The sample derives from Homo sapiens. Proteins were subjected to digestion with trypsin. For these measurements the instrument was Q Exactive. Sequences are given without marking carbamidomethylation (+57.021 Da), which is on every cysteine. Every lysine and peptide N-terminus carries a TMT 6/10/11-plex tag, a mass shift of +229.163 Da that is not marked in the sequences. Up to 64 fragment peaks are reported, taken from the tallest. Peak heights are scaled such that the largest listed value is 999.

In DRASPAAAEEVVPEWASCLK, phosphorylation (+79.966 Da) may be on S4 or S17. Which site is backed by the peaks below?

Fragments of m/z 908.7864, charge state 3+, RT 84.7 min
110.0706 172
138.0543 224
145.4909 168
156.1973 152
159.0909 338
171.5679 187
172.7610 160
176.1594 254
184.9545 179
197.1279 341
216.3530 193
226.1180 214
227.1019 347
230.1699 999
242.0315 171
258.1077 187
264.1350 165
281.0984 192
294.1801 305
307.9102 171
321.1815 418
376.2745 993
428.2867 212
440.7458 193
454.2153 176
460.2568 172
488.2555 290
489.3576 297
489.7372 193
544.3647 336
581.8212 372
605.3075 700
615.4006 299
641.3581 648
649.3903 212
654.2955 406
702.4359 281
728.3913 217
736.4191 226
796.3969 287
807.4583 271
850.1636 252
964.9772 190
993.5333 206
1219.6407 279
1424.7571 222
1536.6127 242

What is seen for b10++ at 654.2955, y5 at 807.4583 and y8 at 1219.6407 fits S4 and does not fit S17. DRAS[+79.9663]PAAAEEVVPEWASCLK, with S4 as the site.

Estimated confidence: near certain, 99%
Peaks accounted for:
ion	m/z
imm. W	159.0909
int(VP)	197.1279
int(PE)	227.1019
intact tag	230.1699
b4-H3PO4++	321.1815
y1	376.2745
b7-H3PO4++	440.7458
b6++	454.2153
y2	489.3576
b7++	489.7372
b10-H3PO4++	605.3075
b4-H3PO4	641.3581
y3	649.3903
b10++	654.2955
y4	736.4191
y5	807.4583
y6	993.5333
y8	1219.6407